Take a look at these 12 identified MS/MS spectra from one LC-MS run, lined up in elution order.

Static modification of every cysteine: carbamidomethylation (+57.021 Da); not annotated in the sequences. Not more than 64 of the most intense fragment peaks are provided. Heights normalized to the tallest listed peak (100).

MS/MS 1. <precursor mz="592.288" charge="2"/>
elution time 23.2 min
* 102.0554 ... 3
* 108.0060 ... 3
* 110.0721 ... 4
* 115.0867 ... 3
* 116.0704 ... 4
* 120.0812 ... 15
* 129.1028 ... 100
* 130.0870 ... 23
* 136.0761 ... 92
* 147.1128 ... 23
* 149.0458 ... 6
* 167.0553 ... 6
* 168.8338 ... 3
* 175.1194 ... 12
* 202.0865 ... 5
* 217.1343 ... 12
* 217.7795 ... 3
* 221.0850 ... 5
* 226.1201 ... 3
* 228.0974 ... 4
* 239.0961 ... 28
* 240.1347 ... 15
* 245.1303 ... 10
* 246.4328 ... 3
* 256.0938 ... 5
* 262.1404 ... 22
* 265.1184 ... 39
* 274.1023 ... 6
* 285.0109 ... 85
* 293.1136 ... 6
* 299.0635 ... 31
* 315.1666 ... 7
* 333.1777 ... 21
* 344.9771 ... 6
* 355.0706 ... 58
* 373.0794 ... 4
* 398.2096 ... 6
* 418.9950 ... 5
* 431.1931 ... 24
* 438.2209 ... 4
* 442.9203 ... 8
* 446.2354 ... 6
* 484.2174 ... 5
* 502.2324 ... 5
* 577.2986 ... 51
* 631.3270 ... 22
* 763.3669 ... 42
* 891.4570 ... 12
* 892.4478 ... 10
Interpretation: YEKGEPFADK (99%)
Calculated monoisotopic mass: 1182.5557 Da; Explained intensity: 58%; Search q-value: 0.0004; Protein match: Efflux RND transporter periplasmic adaptor subunit (FUT82_12195, A0A0B7GRZ7)
Fragment ions: 147.1128: y_1; 262.1404: y_2; 333.1777: y_3; 577.2986: y_5; 763.3669: y_7; 891.4570: y_8; 446.2354: y_8++; 293.1136: b_2; 129.1028: y_1-H2O; 130.0870: y_1-NH3; 315.1666: y_3-H2O; 265.1184: a_2; 217.1343: internal PF-CO; 245.1303: internal PF; 431.1931: internal GEPF; 102.0554: Imm-E; 120.0812: Imm-F; 136.0761: Imm-Y

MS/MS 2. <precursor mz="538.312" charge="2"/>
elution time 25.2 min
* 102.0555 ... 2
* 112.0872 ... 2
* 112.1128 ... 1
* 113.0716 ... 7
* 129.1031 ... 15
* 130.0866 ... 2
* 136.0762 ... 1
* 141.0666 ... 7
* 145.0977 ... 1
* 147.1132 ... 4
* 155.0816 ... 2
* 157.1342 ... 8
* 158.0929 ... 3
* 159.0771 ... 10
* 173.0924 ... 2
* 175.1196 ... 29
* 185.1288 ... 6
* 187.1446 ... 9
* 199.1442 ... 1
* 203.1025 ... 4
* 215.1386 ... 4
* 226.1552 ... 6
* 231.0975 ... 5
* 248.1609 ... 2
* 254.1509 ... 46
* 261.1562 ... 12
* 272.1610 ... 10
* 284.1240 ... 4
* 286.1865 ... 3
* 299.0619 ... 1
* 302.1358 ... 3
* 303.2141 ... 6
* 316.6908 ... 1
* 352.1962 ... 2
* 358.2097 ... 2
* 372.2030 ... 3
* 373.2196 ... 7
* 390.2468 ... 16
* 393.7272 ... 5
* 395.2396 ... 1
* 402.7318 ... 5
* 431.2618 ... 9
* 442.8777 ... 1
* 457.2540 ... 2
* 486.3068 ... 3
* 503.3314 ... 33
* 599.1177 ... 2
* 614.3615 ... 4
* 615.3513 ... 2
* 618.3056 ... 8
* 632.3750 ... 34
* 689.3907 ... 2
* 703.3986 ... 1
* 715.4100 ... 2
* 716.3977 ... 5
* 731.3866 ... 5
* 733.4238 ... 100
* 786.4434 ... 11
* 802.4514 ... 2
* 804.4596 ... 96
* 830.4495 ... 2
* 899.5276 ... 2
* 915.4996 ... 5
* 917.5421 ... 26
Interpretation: GTLATEISKR (99%)
Calculated monoisotopic mass: 1074.6033 Da; Explained intensity: 84%; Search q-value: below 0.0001; Protein match: Adenylate kinase (adk, A0A0B7GTS1)
Fragment ions: 175.1196: y_1; 303.2141: y_2; 390.2468: y_3; 503.3314: y_4; 632.3750: y_5; 316.6908: y_5++; 733.4238: y_6; 804.4596: y_7; 402.7318: y_7++; 917.5421: y_8; 159.0771: b_2; 272.1610: b_3; 158.0929: y_1-NH3; 286.1865: y_2-NH3; 373.2196: y_3-NH3; 486.3068: y_4-NH3; 614.3615: y_5-H2O; 615.3513: y_5-NH3; 715.4100: y_6-H2O; 716.3977: y_6-NH3; 358.2097: y_6-H2O++; 786.4434: y_7-H2O; 393.7272: y_7-H2O++; 899.5276: y_8-H2O; 141.0666: b_2-H2O; 254.1509: b_3-H2O; 145.0977: internal AT-CO; 155.0816: internal AT-H2O; 157.1342: internal LA-CO; 173.0924: internal AT; 185.1288: internal LA; 187.1446: internal TL-CO; 203.1025: internal TE-CO; 215.1386: internal TL; 231.0975: internal TE; 284.1240: internal ATE-H2O; 302.1358: internal ATE; 102.0555: Imm-E; 112.0872: Imm-R-NH3
Another precursor seems to contribute: AFRNEIVTK/2 at m/z 539.31, with 147.1132: y_1; 248.1609: y_2; 618.3056: b_5; 703.3986: y_6; 731.3866: b_6; 830.4495: b_7

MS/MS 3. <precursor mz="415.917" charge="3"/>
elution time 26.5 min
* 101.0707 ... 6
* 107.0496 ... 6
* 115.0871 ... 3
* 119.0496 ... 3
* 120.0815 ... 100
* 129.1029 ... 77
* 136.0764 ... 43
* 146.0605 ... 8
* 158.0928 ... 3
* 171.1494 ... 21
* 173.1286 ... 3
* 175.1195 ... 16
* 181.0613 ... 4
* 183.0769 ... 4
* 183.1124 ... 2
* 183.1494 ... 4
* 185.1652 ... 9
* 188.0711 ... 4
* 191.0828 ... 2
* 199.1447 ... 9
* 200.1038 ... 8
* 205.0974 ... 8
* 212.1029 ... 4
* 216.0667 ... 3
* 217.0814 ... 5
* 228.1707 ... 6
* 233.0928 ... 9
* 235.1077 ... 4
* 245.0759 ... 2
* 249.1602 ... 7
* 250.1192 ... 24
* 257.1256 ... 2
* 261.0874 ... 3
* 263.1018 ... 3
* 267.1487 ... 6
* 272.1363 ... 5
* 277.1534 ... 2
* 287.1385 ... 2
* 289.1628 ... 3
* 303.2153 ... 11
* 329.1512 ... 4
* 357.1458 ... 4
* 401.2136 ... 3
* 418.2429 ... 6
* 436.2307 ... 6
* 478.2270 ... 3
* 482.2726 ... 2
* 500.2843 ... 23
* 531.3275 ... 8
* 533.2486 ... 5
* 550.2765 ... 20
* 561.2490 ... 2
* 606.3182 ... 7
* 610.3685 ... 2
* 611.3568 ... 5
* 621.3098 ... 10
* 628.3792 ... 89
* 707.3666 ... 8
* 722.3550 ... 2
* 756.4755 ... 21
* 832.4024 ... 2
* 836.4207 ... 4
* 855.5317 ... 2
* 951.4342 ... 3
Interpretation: NYIVKPLDRK (99%)
Calculated monoisotopic mass: 1244.7241 Da; Explained intensity: 43%; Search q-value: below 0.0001
Fragment ions: 303.2153: y_2; 418.2429: y_3; 531.3275: y_4; 628.3792: y_5; 756.4755: y_6; 129.1029: y_1-H2O; 401.2136: y_3-NH3; 610.3685: y_5-H2O; 611.3568: y_5-NH3; 261.0874: b_2-NH3; 250.1192: a_2; 482.2726: internal PLDR; 136.0764: Imm-Y

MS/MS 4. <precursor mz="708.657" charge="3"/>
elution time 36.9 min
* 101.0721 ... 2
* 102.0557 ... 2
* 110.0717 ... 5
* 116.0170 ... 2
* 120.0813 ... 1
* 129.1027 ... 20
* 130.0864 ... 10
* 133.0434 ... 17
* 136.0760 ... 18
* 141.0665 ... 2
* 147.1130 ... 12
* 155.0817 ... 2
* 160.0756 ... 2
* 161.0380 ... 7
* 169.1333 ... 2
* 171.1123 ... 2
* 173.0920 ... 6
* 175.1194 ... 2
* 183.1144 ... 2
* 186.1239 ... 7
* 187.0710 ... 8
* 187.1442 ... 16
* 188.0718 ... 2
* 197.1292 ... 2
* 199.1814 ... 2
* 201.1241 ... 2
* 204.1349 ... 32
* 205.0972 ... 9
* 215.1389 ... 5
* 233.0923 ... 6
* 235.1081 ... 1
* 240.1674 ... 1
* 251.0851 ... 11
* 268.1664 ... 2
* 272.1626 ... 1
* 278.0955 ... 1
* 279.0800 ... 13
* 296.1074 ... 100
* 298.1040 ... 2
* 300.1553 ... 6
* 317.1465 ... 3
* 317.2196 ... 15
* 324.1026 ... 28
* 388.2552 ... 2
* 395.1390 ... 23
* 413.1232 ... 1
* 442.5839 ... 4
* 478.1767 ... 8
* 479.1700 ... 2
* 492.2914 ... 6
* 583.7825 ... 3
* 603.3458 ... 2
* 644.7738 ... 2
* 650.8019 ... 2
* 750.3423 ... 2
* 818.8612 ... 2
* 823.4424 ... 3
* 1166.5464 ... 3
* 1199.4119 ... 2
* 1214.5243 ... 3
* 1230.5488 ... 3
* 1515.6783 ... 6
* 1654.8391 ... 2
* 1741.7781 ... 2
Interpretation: CYATIGEVGNGDHM(+15.99)NTALGK (90%)
Calculated monoisotopic mass: 2122.9412 Da; Explained intensity: 77%; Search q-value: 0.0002; Protein match: Large ribosomal subunit protein uL2 (rplB, A0A0B7GXP4)
Fragment ions: 147.1130: y_1; 204.1349: y_2; 317.2196: y_3; 388.2552: y_4; 603.3458: y_6; 1230.5488: y_12; 1515.6783: y_15; 324.1026: b_2; 395.1390: b_3; 129.1027: y_1-H2O; 130.0864: y_1-NH3; 186.1239: y_2-H2O; 823.4424: y_8-CH4SO; 478.1767: b_4-H2O; 133.0434: a_1; 296.1074: a_2; 155.0817: internal AT-H2O; 171.1123: internal IG; 173.0920: internal AT; 187.0710: internal GE; 187.1442: internal TI-CO; 197.1292: internal TI-H2O; 215.1389: internal TI; 235.1081: internal YA; 272.1626: internal TIG; 300.1553: internal IGE; 102.0557: Imm-E; 110.0717: Imm-H; 136.0760: Imm-Y

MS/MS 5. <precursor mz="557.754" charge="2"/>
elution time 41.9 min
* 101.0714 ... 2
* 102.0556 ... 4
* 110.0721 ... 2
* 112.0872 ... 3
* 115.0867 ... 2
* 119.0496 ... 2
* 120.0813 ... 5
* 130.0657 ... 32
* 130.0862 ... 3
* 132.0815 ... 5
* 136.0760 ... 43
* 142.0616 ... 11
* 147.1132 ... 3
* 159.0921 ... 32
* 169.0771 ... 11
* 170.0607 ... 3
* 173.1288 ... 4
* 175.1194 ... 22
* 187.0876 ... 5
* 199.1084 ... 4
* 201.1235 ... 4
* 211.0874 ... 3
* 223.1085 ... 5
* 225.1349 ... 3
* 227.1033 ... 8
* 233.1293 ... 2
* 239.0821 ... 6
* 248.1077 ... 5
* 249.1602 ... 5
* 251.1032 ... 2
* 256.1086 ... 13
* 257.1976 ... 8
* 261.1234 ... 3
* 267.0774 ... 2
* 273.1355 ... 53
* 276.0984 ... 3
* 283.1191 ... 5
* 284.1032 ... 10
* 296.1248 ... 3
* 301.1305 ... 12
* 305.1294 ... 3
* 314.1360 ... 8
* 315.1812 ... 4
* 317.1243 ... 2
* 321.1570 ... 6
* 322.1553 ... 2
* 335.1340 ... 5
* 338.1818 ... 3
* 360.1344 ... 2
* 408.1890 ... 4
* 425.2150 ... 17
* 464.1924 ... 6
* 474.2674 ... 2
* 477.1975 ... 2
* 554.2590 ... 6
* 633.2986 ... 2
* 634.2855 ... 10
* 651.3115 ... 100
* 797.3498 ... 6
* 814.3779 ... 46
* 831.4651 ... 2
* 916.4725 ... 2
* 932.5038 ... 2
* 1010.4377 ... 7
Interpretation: NWYPESYR (99%)
Calculated monoisotopic mass: 1113.4880 Da; Explained intensity: 71%; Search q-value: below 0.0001
Fragment ions: 175.1194: y_1; 338.1818: y_2; 425.2150: y_3; 554.2590: y_4; 651.3115: y_5; 814.3779: y_6; 301.1305: b_2; 464.1924: b_3; 321.1570: y_2-NH3; 408.1890: y_3-NH3; 633.2986: y_5-H2O; 634.2855: y_5-NH3; 797.3498: y_6-NH3; 283.1191: b_2-H2O; 284.1032: b_2-NH3; 273.1355: a_2; 199.1084: internal PE-CO; 223.1085: internal SY-CO; 227.1033: internal PE; 233.1293: internal YP-CO; 251.1032: internal SY; 261.1234: internal YP; 296.1248: internal PES-H2O; 314.1360: internal PES; 477.1975: internal YPES; 102.0556: Imm-E; 112.0872: Imm-R-NH3; 136.0760: Imm-Y; 159.0921: Imm-W

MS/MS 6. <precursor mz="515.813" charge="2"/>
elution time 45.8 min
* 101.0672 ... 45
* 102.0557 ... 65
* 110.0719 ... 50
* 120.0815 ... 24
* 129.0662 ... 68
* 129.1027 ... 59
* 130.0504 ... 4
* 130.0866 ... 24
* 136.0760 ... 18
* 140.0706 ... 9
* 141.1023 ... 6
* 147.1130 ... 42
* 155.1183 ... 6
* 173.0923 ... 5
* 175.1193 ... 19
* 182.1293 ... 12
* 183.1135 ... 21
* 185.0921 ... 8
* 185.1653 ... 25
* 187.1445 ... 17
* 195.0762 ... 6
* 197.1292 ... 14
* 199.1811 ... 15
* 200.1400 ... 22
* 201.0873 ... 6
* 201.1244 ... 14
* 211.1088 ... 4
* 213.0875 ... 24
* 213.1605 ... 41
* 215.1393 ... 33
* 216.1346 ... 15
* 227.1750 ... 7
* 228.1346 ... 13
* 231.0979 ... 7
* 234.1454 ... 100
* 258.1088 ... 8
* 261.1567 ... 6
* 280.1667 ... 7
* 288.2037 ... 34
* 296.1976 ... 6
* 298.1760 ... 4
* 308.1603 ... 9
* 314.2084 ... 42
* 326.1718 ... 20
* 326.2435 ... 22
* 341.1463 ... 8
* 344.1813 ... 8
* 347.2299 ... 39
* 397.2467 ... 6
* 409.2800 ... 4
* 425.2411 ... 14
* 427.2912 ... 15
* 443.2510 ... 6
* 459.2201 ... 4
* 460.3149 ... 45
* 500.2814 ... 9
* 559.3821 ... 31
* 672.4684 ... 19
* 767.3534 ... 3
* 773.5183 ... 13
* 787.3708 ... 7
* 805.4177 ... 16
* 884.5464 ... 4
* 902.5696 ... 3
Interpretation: GAETLVLISK (99%)
Calculated monoisotopic mass: 1029.6070 Da; Explained intensity: 52%; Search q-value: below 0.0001; Protein match: Putative threonine synthase (FUT82_09745, A0A0B7GSZ3)
Fragment ions: 147.1130: y_1; 234.1454: y_2; 347.2299: y_3; 460.3149: y_4; 559.3821: y_5; 672.4684: y_6; 773.5183: y_7; 129.0662: b_2; 258.1088: b_3; 129.1027: y_1-H2O; 130.0866: y_1-NH3; 216.1346: y_2-H2O; 884.5464: y_8-H2O; 341.1463: b_4-H2O; 296.1976: internal TLV-H2O; 314.2084: internal TLV; 326.1718: internal ETL-H2O; 326.2435: internal LVL; 344.1813: internal ETL; 427.2912: internal TLVL; 443.2510: internal ETLV; 102.0557: Imm-E

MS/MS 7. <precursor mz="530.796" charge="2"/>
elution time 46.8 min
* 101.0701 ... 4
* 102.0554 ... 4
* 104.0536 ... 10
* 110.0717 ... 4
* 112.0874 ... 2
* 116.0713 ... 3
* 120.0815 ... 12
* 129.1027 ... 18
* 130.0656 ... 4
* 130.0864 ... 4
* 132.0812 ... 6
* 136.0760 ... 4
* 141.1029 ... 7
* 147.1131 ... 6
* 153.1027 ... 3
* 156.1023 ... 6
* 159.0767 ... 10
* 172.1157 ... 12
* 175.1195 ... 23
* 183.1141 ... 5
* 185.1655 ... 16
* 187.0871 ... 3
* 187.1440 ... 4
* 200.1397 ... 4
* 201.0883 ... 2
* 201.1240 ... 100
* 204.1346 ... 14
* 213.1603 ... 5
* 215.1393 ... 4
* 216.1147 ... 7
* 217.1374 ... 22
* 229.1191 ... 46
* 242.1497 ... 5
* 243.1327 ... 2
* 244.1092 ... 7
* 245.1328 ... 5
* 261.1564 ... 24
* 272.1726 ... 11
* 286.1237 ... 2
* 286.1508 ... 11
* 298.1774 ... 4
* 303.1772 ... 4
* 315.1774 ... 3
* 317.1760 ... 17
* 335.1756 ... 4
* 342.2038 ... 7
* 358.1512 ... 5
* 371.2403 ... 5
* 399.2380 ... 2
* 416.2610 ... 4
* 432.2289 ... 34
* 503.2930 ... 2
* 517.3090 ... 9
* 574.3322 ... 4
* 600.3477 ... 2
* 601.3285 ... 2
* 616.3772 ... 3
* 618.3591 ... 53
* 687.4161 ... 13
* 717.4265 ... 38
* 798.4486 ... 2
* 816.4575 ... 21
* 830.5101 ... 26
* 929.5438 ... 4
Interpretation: MLEAIQLSR (90%)
Calculated monoisotopic mass: 1059.5747 Da; Explained intensity: 16%; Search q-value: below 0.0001
Fragment ions: 175.1195: y_1; 503.2930: y_4; 616.3772: y_5; 687.4161: y_6; 816.4575: y_7; 929.5438: y_8; 245.1328: b_2; 798.4486: y_7-H2O; 217.1374: a_2; 101.0701: Imm-Q; 102.0554: Imm-E; 104.0536: Imm-M; 112.0874: Imm-R-NH3
Another precursor seems to contribute: DILVTTIQR/2 at m/z 529.82, with 229.1191: b_2; 303.1772: y_2; 342.2038: b_3; 416.2610: y_3; 517.3090: y_4; 618.3591: y_5; 717.4265: y_6; 830.5101: y_7

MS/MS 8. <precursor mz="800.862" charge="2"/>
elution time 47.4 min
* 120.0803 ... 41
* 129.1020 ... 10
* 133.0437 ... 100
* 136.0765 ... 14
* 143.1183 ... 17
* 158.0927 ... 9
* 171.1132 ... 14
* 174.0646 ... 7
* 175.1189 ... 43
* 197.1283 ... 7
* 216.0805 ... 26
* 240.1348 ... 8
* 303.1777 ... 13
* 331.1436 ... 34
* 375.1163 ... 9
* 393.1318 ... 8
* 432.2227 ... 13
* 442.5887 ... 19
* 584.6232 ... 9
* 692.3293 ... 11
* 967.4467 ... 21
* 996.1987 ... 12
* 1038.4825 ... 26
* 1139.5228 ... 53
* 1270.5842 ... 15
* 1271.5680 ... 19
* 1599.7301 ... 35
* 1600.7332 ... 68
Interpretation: GICMTAGTFTEEAGR (99%)
Calculated monoisotopic mass: 1599.7021 Da; Explained intensity: 60%; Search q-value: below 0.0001; Protein match: Tetratricopeptide repeat protein (FUT82_03470, A0A0B7GV29)
Fragment ions: 175.1189: y_1; 303.1777: y_3; 432.2227: y_4; 967.4467: y_9; 1038.4825: y_10; 1139.5228: y_11; 1270.5842: y_12; 171.1132: b_2; 331.1436: b_3; 158.0927: y_1-NH3; 143.1183: a_2; 120.0803: Imm-F; 133.0437: Imm-C(cam)

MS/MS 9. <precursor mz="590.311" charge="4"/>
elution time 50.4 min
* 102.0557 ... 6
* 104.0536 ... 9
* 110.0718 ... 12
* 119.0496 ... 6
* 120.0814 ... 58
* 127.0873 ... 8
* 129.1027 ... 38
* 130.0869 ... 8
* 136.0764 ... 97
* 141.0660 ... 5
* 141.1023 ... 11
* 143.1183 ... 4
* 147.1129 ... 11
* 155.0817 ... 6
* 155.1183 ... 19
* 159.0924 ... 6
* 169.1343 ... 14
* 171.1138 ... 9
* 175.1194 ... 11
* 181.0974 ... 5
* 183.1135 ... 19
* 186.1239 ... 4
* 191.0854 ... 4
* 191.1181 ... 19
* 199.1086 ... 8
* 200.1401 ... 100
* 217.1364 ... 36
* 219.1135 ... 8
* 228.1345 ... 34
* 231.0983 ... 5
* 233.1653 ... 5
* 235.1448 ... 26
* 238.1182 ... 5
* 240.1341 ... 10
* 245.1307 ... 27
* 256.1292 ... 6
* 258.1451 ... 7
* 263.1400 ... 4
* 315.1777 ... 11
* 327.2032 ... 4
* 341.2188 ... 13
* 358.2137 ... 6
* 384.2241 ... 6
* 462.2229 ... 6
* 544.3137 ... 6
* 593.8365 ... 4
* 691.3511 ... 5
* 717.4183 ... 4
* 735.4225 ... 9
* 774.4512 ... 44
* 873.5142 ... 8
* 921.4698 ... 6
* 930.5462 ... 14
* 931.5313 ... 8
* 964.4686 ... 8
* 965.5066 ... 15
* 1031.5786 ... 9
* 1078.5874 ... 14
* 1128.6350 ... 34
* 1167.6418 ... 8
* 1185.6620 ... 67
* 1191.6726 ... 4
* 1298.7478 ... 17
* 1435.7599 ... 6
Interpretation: YVNASMEKPFILTESRPTFK (90%)
Calculated monoisotopic mass: 2357.2090 Da; Explained intensity: 33%; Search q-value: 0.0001
Fragment ions: 147.1129: y_1; 735.4225: y_6; 965.5066: y_8; 1078.5874: y_9; 1191.6726: y_10; 263.1400: b_2; 462.2229: b_8++; 129.1027: y_1-H2O; 130.0869: y_1-NH3; 245.1307: b_2-H2O; 235.1448: a_2; 358.2137: internal PFI; 102.0557: Imm-E; 104.0536: Imm-M; 120.0814: Imm-F; 136.0764: Imm-Y
Another precursor seems to contribute: NILMIGPTGVGKTEIAR/3 at m/z 590.67, with 175.1194: y_1; 228.1345: b_2; 341.2188: b_3; 774.4512: y_7; 873.5142: y_8; 1128.6350: y_11; 1185.6620: y_12; 1298.7478: y_13

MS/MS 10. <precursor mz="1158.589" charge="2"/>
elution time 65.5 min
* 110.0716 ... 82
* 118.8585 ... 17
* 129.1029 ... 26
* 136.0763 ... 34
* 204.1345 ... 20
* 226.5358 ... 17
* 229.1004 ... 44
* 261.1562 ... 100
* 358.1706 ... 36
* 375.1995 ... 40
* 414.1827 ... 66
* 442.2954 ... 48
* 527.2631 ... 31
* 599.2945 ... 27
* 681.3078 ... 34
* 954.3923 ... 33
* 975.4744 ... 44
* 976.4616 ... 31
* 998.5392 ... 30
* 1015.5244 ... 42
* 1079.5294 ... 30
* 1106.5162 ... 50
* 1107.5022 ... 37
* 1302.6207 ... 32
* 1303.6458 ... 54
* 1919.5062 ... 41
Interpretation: YLGGAHTFQMPVPMANIINGGK (90%)
Calculated monoisotopic mass: 2315.1555 Da; Explained intensity: 60%; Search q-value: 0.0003; Protein match: Enolase (eno, A0AAE6M6D2)
Fragment ions: 204.1345: y_2; 261.1562: y_3; 375.1995: y_4; 599.2945: b_6; 975.4744: b_9; 1106.5162: b_10; 1302.6207: b_12; 129.1029: y_1-H2O; 358.1706: y_4-NH3; 229.1004: internal MP; 414.1827: internal PMAN; 527.2631: internal PMANI; 110.0716: Imm-H; 136.0763: Imm-Y

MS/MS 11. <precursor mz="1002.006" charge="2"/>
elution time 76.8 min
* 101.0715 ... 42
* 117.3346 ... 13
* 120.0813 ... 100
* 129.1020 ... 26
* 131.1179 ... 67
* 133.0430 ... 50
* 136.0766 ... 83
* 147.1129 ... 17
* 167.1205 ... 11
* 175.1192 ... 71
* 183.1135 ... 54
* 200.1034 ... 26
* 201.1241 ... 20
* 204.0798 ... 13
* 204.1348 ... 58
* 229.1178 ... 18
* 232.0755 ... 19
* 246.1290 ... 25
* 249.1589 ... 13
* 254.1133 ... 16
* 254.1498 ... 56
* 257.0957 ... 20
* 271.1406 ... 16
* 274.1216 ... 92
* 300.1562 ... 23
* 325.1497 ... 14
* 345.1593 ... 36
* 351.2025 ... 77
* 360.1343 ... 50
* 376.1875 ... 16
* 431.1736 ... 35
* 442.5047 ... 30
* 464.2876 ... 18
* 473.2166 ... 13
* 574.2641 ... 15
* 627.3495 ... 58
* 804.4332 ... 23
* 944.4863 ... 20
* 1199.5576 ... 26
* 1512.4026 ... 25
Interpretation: ICAQAAASDIDFIYLFGK (90%)
Calculated monoisotopic mass: 2001.9870 Da; Explained intensity: 65%; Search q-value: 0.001; Protein match: UDP-N-acetylmuramoyl-tripeptide--D-alanyl-D-alanine ligase (murF, A0AAE6IUV5)
Fragment ions: 147.1129: y_1; 204.1348: y_2; 351.2025: y_3; 464.2876: y_4; 627.3495: y_5; 274.1216: b_2; 345.1593: b_3; 473.2166: b_4; 129.1020: y_1-H2O; 246.1290: a_2; 200.1034: internal AQ; 201.1241: internal DI-CO; 204.0798: internal CA-CO; 229.1178: internal DI; 232.0755: internal CA; 271.1406: internal AQA; 360.1343: internal CAQ; 376.1875: internal IDF; 431.1736: internal CAQA; 101.0715: Imm-Q; 120.0813: Imm-F; 133.0430: Imm-C(cam); 136.0766: Imm-Y

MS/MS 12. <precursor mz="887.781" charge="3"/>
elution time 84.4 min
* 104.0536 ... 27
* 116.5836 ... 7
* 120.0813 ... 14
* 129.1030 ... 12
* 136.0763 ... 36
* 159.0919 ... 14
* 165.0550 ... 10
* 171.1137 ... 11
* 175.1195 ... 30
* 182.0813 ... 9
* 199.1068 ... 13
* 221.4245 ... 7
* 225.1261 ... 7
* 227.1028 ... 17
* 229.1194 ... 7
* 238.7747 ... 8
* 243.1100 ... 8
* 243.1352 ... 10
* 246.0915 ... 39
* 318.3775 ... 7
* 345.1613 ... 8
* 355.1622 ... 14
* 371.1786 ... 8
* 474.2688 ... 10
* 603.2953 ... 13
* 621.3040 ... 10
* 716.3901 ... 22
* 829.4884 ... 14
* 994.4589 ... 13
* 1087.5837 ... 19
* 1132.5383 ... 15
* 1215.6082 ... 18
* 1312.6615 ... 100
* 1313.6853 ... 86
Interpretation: MNVYLDWAATAIPEQEIIEEAVR (90%)
Calculated monoisotopic mass: 2660.3156 Da; Explained intensity: 65%; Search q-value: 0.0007; Protein match: Aminotransferase, class V (FUT82_01050, A0A0B7GYU1)
Fragment ions: 175.1195: y_1; 474.2688: y_4; 716.3901: y_6; 829.4884: y_7; 1215.6082: y_10; 1312.6615: y_11; 246.0915: b_2; 345.1613: b_3; 621.3040: b_5; 229.1194: y_4-NH3++; 603.2953: b_5-H2O; 171.1137: internal AV; 199.1068: internal PE-CO; 225.1261: internal EI-H2O; 227.1028: internal PE; 243.1352: internal EI; 355.1622: internal PEQ; 104.0536: Imm-M; 136.0763: Imm-Y; 159.0919: Imm-W

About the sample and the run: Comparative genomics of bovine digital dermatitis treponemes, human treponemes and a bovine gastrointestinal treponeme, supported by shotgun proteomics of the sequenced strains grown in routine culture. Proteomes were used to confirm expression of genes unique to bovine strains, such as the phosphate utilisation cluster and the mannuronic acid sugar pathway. Sample conditions: material: cell pellet. Protease used: trypsin. Data acquired on Q Exactive.